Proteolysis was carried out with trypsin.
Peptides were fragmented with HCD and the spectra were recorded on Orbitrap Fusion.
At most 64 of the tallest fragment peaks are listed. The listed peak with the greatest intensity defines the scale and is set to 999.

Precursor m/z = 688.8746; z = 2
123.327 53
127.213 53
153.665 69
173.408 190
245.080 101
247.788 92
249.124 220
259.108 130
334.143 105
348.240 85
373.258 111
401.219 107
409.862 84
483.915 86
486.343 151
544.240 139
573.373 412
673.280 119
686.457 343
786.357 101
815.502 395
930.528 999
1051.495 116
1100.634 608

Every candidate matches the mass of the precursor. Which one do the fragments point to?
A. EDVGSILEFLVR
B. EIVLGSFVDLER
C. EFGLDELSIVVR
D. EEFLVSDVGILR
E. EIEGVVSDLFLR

EFGLDELSIVVR, choice C. Ion matches (b and y): 1 for A, 0 for B, 8 for C, 0 for D and 0 for E.

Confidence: 0.99
Peak identities:
ion	m/z
a2	249.124
b2-H2O	259.108
b3	334.143
y3	373.258
y4	486.343
b5-H2O	544.240
y5	573.373
b6-H2O	673.280
y6	686.457
y7	815.502
y8	930.528
y10	1100.634